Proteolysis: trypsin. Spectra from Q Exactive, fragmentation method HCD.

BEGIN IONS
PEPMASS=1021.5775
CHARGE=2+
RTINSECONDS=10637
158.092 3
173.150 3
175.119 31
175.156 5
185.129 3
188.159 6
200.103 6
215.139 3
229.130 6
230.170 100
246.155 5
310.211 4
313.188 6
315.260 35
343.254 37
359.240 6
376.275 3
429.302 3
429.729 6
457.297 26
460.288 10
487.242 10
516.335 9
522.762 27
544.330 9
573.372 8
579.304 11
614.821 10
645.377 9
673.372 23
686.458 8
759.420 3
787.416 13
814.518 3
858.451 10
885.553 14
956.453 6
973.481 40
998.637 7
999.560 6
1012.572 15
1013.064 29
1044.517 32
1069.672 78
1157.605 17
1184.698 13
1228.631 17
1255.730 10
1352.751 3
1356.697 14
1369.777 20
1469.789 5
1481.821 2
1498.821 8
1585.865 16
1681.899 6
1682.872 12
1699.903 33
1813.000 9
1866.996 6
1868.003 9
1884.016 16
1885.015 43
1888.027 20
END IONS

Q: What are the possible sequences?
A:
#1 (+229.16)-INSENADALAQLLTLAR: 99%

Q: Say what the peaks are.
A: 158.092 y(1)-NH3+; 175.119 y(1)+; 185.129 internal AL; 200.103 internal AQ; 215.139 internal LT; 229.130 y(2)-NH3+; 230.170 intact tag; 246.155 y(2)+; 313.188 internal LAQ; 315.260 a(1)+; 343.254 b(1)+; 359.240 y(3)+; 429.302 a(2)+; 457.297 b(2)+; 460.288 y(4)+; 516.335 a(3)+; 544.330 b(3)+; 573.372 y(5)+; 645.377 a(4)+; 673.372 b(4)+; 686.458 y(6)+; 759.420 a(5)+; 787.416 b(5)+; 814.518 y(7)+; 858.451 b(6)+; 885.553 y(8)+; 956.453 b(7)-NH3+; 973.481 b(7)+; 998.637 y(9)+; 1012.572 precursor-H2O++; 1013.064 precursor-NH3++; 1044.517 b(8)+; 1069.672 y(10)+; 1157.605 b(9)+; 1184.698 y(11)+; 1228.631 b(10)+; 1255.730 y(12)+; 1352.751 y(13)-NH3+; 1356.697 b(11)+; 1369.777 y(13)+; 1469.789 b(12)+; 1498.821 y(14)+; 1585.865 y(15)+; 1681.899 y(16)-H2O+; 1682.872 y(16)-NH3+; 1699.903 y(16)+

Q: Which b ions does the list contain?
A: b1, b2, b3, b4, b5, b6, b7, b8, b9, b10, b11 and b12.

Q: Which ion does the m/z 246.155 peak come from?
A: m/z 246.155 is y(2)+: the last 2 residues (AR), charge 1+.